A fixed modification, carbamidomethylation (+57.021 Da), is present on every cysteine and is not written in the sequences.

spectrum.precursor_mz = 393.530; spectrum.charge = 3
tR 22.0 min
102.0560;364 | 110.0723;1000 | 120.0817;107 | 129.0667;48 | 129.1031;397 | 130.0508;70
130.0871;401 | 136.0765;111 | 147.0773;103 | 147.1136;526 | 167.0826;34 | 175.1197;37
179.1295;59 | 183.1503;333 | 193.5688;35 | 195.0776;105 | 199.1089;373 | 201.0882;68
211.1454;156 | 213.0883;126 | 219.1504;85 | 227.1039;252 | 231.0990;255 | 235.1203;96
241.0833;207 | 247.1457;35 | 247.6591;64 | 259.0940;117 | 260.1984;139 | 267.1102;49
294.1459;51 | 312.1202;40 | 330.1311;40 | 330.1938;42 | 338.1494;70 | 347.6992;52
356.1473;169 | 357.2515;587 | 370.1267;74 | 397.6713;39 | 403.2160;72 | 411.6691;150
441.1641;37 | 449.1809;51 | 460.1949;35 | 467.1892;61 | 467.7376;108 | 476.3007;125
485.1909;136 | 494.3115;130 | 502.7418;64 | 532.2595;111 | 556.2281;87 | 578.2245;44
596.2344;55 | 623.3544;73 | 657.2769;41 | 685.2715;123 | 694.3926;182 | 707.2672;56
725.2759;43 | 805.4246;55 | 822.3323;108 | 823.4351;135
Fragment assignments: 147.1136 is y1 +K, 260.1984 is y2 +I, 357.2515 is y3 +P, 179.1295 is y3(2+), 494.3115 is y4 +H, 247.6591 is y4(2+), 623.3544 is y5 +E, 694.3926 is y6 +A, 347.6992 is y6(2+), 823.4351 is y7 +E, 227.1039 is b2 +PE, 356.1473 is b3 +E, 485.1909 is b4 +E, 556.2281 is b5 +A, 685.2715 is b6 +E, 822.3323 is b7 +H, 411.6691 is b7(2+), 460.1949 is b8(2+) +P, 129.1031 is y1-H2O, 130.0871 is y1-NH3, 476.3007 is y4-H2O, 805.4246 is y7-H2O, 403.2160 is y7-H2O(2+), 467.7376 is y8-H2O(2+), 532.2595 is y9-H2O(2+), 199.1089 is a2, 657.2769 is a6, 183.1503 is internal PI-CO, 201.0882 is internal EA, 211.1454 is internal PI, 231.0990 is internal EE-CO, 235.1203 is internal HP, 241.0833 is internal EE-H2O, 259.0940 is internal EE, 267.1102 is internal EH, 312.1202 is internal EEA-H2O, 330.1311 is internal EEA, 338.1494 is internal AEH, 467.1892 is internal EAEH, 102.0560 is imm E, 110.0723 is imm H
Proposed peptide: PEEEAEHPIK - 99%
Molecular formula: C51H79N13O19
Calculated mass: 1177.5615 Da
Explained intensity: 84%
Backbone bonds with an ion: 8 of 9
Protein match: Protein-glutamine gamma-glutamyltransferase E (TGM3, Q08188)
Residues: 545-554
Taxon: Homo sapiens

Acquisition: Species of origin: Homo sapiens. Sample details: material: saliva; clinical group: healthy. Note that fragmentation was by HCD.